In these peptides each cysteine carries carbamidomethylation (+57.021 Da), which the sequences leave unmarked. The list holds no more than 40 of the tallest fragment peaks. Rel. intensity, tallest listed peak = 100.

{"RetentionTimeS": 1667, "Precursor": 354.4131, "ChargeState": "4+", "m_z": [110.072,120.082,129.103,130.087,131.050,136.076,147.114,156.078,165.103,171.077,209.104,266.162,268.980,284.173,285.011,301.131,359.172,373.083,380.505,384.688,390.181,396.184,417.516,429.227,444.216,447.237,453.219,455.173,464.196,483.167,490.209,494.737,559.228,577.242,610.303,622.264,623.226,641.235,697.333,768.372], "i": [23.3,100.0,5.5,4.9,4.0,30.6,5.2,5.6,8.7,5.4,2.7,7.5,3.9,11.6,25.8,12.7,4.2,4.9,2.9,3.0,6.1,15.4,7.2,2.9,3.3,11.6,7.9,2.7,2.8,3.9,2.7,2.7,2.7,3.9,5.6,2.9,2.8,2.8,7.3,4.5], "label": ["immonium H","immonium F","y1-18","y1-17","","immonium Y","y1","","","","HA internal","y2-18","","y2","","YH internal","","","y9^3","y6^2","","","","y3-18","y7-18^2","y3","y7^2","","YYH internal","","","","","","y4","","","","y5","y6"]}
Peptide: FQSM(ox)HASYYHK
Match confidence: 0.99
Theoretical neutral mass: 1413.6136 Da | Mass error: +6.9 ppm | Order not shown by the fragments: F1-Q2, S3-M4

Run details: organism=Homo sapiens. For digestion, trypsin was used. Fragmentation was done with HCD.